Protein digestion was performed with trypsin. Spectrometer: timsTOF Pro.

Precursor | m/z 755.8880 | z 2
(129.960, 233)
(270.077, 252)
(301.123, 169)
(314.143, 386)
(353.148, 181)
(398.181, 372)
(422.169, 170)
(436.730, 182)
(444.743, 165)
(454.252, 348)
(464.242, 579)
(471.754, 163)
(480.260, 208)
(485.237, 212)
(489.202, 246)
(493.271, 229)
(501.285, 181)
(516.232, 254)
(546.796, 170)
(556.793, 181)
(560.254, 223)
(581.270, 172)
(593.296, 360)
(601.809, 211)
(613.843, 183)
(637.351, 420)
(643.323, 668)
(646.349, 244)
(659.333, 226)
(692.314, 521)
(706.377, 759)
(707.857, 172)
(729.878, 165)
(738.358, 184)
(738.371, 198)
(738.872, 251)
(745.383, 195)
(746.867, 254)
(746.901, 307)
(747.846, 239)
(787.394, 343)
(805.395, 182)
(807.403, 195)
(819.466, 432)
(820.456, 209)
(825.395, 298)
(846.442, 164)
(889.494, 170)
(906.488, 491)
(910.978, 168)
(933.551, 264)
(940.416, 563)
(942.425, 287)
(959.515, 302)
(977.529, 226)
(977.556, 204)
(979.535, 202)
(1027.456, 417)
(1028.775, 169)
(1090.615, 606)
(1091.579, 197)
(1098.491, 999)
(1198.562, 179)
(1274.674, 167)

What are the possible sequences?
SAHTPVIISALNSSN, probability 99%

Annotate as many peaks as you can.
b7: 706.377
b11: 1090.615
y7: 692.314
b9: 906.488
b8: 819.466
b13-H2O++: 637.351
b6: 593.296
y8-H2O: 787.394
b10-H2O: 959.515
y5-H2O: 516.232
b13++: 646.349
b10: 977.529
b10-H2O++: 480.260
y8: 805.395
b13-NH3: 1274.674
b9-H2O++: 444.743

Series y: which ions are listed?
y7 and y8.

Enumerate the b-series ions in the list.
b6, b7, b8, b9, b10, b11 and b13.

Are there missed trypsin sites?
Missed cleavages: none.

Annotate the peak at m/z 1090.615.
Ion: b11. m/z: 1090.615. Corresponds to the first 11 residues (SAHTPVIISAL), charge 1+.